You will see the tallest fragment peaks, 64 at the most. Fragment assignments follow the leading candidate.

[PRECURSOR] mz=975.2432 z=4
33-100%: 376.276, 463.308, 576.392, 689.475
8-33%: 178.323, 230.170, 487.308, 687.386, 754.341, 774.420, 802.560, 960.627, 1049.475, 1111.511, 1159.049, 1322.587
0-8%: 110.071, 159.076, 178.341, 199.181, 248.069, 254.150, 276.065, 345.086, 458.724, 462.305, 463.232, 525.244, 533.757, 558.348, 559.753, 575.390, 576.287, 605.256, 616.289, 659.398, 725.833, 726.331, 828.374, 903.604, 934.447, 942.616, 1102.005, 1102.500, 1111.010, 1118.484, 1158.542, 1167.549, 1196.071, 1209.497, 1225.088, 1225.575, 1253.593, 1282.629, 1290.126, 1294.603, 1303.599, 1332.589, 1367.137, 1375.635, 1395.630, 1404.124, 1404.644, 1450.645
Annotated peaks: 110.07 = imm H, 159.08 = GT internal, 230.17 = whole tag, 248.07 = SC(cam) internal, 276.07 = C(cam)D internal, 376.28 = y1, 458.72 = b6-H2O++, 463.31 = y2, 487.31 = b2, 525.24 = b7++, 558.35 = b3, 576.39 = y3, 605.26 = b8++, 687.39 = b4, 689.48 = y4, 725.83 = b10++, 726.33 = b10++ iso1, 754.34 = b11++, 774.42 = b5, 802.56 = y5, 903.60 = y6, 934.45 = b6, 942.62 = y7-H2O, 960.63 = y7, 1049.48 = b7, 1102.01 = b17-H2O++, 1102.50 = b17-NH3++, 1111.01 = b17++, 1111.51 = b17++ iso1, 1158.54 = b18-H2O++, 1159.05 = b18-NH3++, 1167.55 = b18++, 1196.07 = b19++, 1209.50 = b8, 1294.60 = b22-H2O++, 1303.60 = b22++, 1322.59 = b9, 1367.14 = b24-NH3++, 1375.64 = b24++, 1395.63 = b25-NH3++, 1450.65 = b10
Sequence: K(tmt)EAESC(cam)DC(cam)LQGFQLTHSLGGGTGSGMGTLLISK(tmt)
Estimated confidence: favoured, 65%
Other candidates: K(tmt)EAESC(cam)DC(cam)LQGFQLTHSLGGGTGSGMGTLLLSK(tmt) (outside chance, 30%)
Observed mass: 3896.944 Da

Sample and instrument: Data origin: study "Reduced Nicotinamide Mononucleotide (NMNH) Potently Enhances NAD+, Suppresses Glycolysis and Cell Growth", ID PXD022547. Sample: Homo sapiens. The sample: material: cultured cells. Peptides were generated by digestion with trypsin. MS2 spectra: HCD, acquired on Orbitrap Fusion Lumos.